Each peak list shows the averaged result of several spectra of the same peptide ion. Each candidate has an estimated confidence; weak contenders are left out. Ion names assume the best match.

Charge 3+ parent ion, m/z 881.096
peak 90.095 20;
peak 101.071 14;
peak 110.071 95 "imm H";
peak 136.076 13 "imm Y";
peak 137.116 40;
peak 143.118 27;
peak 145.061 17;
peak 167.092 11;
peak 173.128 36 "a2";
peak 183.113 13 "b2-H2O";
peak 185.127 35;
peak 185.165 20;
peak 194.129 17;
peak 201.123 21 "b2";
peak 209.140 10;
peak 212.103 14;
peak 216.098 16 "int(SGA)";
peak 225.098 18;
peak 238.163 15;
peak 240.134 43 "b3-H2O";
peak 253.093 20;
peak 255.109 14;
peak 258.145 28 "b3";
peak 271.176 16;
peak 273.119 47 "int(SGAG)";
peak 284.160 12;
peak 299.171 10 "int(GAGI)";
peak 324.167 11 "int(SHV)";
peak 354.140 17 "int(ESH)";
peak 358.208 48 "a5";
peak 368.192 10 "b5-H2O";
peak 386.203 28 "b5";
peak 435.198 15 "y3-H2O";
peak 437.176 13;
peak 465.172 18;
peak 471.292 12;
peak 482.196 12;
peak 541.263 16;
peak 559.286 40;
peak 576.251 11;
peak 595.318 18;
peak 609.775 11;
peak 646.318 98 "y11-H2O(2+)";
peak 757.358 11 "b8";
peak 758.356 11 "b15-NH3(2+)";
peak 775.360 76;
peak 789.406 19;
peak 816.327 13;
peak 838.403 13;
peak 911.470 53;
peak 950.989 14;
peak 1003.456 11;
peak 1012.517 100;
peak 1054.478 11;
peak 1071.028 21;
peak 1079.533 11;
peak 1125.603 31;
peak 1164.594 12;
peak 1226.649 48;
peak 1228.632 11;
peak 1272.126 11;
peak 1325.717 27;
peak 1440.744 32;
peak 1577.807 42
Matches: {"ISGAGIQ[Deamidated]ESHVHDVTITK[Deamidated]ESPNYR[Deamidated]": "very low", "ISGAGIQESHVHDVTITK[Deamidated]ESPN[Deamidated]YR[Deamidated]": "very low"}

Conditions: The sample was sourced from Escherichia coli. How were the ions fragmented? By HCD.